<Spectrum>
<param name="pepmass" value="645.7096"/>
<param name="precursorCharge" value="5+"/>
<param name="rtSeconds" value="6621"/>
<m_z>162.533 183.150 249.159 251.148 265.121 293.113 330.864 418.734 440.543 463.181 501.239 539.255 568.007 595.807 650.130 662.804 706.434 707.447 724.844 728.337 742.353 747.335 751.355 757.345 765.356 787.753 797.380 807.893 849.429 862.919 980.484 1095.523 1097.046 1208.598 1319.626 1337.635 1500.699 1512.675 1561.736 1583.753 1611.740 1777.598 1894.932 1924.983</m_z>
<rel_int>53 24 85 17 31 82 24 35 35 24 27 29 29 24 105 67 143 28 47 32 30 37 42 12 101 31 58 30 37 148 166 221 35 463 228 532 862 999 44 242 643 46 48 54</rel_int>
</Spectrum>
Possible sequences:
* TSHM(ox)DVLIHFEEGVLYEIDSKNESC(cam)KK	fairly confident
Modifications: oxidation on M4 and carbamidomethylation on C25
Theoretical neutral mass: 3223.5166 Da
Share of listed intensity explained: 76%
Cleavages seen: 8 of 26
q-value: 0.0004
Order taken from the database: T1-E12, I18-D19, S20-K21, N22-K27
Peak identities: 251.148 (internal-IH) | 293.113 (internal-YE) | 463.181 (internal-FEEG) | 539.255 (y9-18^2) | 728.337 (b12^2) | 765.356 (y6) | 797.380 (b14-18^2) | 862.919 (b15^2) | 980.484 (y8) | 1208.598 (y10) | 1319.626 (y11-18) | 1337.635 (y11) | 1500.699 (y12) | 1512.675 (b13) | 1583.753 (a14) | 1611.740 (b14)

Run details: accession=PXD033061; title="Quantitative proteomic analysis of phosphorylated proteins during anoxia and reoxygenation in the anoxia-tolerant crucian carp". Sample: Carassius carassius. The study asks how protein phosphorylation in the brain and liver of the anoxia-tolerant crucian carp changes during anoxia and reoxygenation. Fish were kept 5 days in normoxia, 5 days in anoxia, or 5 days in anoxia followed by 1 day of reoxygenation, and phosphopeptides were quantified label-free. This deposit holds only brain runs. Sample conditions: material: brain; extract: phosphopeptides (TiO2 enrichment). Enzyme: trypsin. The mass spectrometer used for acquisition was Q Exactive.